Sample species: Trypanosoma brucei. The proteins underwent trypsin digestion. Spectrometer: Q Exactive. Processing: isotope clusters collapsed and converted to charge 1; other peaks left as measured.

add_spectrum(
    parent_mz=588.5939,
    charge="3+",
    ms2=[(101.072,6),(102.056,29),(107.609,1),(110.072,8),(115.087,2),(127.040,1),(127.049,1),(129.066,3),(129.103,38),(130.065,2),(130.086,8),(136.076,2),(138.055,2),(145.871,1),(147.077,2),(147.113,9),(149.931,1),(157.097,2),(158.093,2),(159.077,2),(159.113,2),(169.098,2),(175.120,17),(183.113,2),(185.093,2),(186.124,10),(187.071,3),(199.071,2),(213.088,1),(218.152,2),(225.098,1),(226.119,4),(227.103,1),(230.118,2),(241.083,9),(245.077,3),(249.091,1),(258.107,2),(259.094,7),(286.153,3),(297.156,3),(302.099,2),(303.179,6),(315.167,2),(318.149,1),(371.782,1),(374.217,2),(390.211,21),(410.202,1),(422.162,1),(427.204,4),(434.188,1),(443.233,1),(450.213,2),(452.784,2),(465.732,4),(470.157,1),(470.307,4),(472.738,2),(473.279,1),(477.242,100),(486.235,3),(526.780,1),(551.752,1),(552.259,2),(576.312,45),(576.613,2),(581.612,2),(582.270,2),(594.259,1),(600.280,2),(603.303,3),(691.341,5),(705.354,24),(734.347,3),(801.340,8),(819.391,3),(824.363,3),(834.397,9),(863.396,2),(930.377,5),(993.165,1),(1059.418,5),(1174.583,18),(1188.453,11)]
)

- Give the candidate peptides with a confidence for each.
  GKEQGEGDEEEVSSGAR
Estimated confidence: confident, 99%
Other candidates: none

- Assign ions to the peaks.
  101.072 immonium Q, 102.056 immonium E, 129.066 int(GA), 158.093 y(1)-NH3, 159.077 int(GE-CO), 169.098 b(2)-NH3, 175.120 y(1), 186.124 b(2), 187.071 int(GE), 230.118 y(5)-H2O++, 241.083 int(EE-H2O), 245.077 int(DE), 258.107 int(EQ), 259.094 int(EE), 286.153 y(3)-NH3, 297.156 b(3)-H2O, 302.099 int(EGD), 303.179 y(3), 315.167 b(3), 390.211 y(4), 477.242 y(5), 576.312 y(6), 705.354 y(7), 801.340 b(8), 834.397 y(8), 930.377 b(9), 1059.418 b(10)